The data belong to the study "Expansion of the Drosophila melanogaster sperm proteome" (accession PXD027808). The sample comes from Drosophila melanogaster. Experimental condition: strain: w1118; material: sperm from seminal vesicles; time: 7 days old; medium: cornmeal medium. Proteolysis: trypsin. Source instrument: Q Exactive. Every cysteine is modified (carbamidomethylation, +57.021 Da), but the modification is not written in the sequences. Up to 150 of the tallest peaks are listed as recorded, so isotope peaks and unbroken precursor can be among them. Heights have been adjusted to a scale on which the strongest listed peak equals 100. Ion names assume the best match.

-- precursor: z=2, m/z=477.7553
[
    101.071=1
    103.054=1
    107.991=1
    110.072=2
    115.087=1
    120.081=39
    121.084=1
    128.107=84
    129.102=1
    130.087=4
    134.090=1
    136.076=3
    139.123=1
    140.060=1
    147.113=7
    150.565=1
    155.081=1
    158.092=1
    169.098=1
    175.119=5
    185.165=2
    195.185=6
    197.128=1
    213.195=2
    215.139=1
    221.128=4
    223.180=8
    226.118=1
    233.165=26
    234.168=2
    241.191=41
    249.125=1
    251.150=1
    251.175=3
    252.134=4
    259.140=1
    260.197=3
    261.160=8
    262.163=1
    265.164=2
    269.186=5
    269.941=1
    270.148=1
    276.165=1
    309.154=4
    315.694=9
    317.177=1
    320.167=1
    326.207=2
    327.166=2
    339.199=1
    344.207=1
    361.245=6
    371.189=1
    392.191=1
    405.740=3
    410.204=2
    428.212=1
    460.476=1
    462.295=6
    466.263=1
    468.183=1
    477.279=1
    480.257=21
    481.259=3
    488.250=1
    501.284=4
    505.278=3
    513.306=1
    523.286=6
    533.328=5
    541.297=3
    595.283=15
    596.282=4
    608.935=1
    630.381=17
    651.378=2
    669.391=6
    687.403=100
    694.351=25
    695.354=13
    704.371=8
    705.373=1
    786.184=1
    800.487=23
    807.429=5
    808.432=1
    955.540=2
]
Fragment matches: imm F at 120.08, a2 at 233.17, y6 at 694.35, y4 at 480.26, y5 at 595.28, y6 iso1 at 695.35, b2 at 261.16, y7 at 807.43, y1 at 175.12, y5 iso1 at 596.28, y4 iso1 at 481.26, a2 iso1 at 234.17, imm F iso1 at 121.08, y2-NH3 at 259.14, y2 at 276.17, y1-NH3 at 158.09, y7 iso1 at 808.43, b2 iso1 at 262.16
Proposed peptide: FLVDGFTR
Certainty: 99%
Molecular formula: C45H67N11O12 | Calculated mass: 953.4971 Da | Mass error: -1.1 ppm | Share of listed intensity explained: 29% | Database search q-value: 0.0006 | Organism: Drosophila melanogaster | Observed mass: 953.496 Da | Order taken from the database: G5-F6